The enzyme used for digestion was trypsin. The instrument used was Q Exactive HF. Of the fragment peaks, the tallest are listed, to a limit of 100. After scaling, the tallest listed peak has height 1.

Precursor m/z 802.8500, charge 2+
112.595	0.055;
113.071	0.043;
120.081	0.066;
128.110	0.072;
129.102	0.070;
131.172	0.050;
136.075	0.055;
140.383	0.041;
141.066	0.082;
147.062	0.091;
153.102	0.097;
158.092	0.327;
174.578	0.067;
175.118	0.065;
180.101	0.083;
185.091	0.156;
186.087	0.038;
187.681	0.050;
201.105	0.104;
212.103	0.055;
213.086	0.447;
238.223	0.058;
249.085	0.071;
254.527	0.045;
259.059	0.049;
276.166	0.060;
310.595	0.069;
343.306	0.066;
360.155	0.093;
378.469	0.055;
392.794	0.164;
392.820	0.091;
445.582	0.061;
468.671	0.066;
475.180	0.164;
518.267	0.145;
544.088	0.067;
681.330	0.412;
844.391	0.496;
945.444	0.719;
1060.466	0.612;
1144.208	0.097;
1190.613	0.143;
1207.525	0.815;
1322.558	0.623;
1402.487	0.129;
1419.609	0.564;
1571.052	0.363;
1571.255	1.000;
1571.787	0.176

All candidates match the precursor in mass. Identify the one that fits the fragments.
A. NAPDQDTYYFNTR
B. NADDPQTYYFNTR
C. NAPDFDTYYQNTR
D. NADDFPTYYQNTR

Candidate C: NAPDFDTYYQNTR. How many b and y ions match? 6 for A, 4 for B, 11 for C and 8 for D.

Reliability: 99%
Assignments: immonium F (120.081); immonium Y (136.075); a2 (158.092); y1 (175.118); internal PD-CO (185.091); b2 (186.087); internal PD (213.086); y2 (276.166); internal PDF (360.155); internal PDFD (475.180); y4 (518.267); y5 (681.330); y6 (844.391); y7 (945.444); y8 (1060.466); y9 (1207.525); y10 (1322.558); y11 (1419.609)